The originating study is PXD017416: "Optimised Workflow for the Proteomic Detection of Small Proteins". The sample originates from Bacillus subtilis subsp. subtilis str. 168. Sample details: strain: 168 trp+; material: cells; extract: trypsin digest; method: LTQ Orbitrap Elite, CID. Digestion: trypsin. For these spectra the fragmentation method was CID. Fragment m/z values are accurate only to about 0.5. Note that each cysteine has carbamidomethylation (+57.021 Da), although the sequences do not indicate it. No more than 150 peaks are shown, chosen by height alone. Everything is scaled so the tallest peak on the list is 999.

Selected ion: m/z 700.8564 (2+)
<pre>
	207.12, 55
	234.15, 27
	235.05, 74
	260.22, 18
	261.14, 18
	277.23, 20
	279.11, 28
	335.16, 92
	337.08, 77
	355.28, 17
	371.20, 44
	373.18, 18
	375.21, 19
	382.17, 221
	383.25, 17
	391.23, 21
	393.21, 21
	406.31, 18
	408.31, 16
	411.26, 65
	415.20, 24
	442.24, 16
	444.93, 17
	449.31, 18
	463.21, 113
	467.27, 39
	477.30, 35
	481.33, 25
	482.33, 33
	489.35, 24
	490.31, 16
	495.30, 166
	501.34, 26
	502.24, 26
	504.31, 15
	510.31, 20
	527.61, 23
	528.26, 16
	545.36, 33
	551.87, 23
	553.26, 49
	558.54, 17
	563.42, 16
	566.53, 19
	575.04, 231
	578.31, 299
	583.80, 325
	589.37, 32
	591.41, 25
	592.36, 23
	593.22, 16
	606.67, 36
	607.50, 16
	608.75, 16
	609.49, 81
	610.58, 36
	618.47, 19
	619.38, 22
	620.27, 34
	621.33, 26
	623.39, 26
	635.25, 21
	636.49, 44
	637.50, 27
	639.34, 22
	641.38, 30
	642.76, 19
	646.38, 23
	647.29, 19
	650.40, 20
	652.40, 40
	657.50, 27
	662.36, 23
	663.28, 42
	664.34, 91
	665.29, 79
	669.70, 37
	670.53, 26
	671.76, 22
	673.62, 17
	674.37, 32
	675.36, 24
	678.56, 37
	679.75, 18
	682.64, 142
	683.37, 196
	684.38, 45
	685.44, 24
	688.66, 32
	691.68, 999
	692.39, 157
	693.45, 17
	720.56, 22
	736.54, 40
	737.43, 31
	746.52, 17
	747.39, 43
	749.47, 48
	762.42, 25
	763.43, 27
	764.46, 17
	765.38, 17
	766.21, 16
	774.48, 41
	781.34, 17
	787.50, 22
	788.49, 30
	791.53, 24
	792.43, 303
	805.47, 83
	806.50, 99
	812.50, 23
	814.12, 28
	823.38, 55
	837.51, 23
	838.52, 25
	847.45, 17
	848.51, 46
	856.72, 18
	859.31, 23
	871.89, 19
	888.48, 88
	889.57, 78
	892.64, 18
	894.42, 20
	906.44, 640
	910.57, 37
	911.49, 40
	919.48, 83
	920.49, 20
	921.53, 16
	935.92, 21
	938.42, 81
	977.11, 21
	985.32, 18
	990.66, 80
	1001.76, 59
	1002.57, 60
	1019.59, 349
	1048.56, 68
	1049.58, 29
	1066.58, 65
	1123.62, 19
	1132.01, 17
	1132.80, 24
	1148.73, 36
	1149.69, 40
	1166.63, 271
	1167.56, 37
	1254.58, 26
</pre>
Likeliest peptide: SFFLNTLDGATSK, 0.99
Mods: none
Elemental formula: C63H97N15O21
Calculated monoisotopic mass: 1399.6983 Da
Precursor mass error: -0.1 ppm
Explained intensity: 57%
Bonds covered: 9 of 12
From protein: Uncharacterized ATPase YjoB (yjoB, O34703)
Residues: 291-303
Taxon: Bacillus subtilis
Precursor neutral mass: 1399.698 Da
Matched peaks: 207.12 (a2), 234.15 (y2), 235.05 (b2), 335.16 (y3), 382.17 (b3), 383.25 (b3 iso1), 463.21 (y5), 467.27 (a4), 477.30 (b4-H2O), 495.30 (b4), 575.04 (y11-H2O^2), 578.31 (y6), 583.80 (y11^2), 609.49 (b5), 610.58 (b5 iso1), 674.37 (y7-NH3), 691.68 (prec-H2O^2), 774.48 (y8-H2O), 792.43 (y8), 805.47 (b7-H2O), 806.50 (b7-NH3), 823.38 (b7), 888.48 (y9-H2O), 906.44 (y9), 938.42 (b8), 1002.57 (y10-NH3), 1019.59 (y10), 1048.56 (b10-H2O), 1066.58 (b10), 1166.63 (y11), 1254.58 (b12)